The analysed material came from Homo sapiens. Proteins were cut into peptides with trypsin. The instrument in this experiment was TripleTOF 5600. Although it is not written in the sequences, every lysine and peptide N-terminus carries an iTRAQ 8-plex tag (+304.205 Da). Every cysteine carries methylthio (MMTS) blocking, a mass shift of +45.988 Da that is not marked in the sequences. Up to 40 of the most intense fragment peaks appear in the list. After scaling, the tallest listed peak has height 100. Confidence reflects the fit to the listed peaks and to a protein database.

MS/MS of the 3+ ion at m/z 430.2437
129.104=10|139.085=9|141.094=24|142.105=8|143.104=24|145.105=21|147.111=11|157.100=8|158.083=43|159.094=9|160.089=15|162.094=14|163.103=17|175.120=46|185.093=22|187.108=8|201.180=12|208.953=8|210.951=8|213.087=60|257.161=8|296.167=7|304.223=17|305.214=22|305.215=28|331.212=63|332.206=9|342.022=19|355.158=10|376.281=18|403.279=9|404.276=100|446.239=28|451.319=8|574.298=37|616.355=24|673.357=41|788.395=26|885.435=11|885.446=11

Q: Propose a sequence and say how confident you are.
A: VPDVQDGVR
How sure: 0.99

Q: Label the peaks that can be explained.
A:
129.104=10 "unassigned"|139.085=9 "unassigned"|141.094=24 "unassigned"|142.105=8 "unassigned"|143.104=24 "unassigned"|145.105=21 "unassigned"|147.111=11 "unassigned"|157.100=8 "unassigned"|158.083=43 "unassigned"|159.094=9 "unassigned"|160.089=15 "unassigned"|162.094=14 "unassigned"|163.103=17 "unassigned"|175.120=46 "y1"|185.093=22 "int PD-28"|187.108=8 "unassigned"|201.180=12 "unassigned"|208.953=8 "unassigned"|210.951=8 "unassigned"|213.087=60 "int PD"|257.161=8 "y2-17"|296.167=7 "unassigned"|304.223=17 "unassigned"|305.214=22 "cleaved tag"|305.215=28 "unassigned"|331.212=63 "y3"|332.206=9 "unassigned"|342.022=19 "unassigned"|355.158=10 "unassigned"|376.281=18 "a1"|403.279=9 "unassigned"|404.276=100 "b1"|446.239=28 "y4"|451.319=8 "unassigned"|574.298=37 "y5"|616.355=24 "b3"|673.357=41 "y6"|788.395=26 "y7"|885.435=11 "unassigned"|885.446=11 "y8"

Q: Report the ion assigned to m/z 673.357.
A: The signal at m/z 673.357 corresponds to y6, namely the last 6 residues (VQDGVR), charge 1+.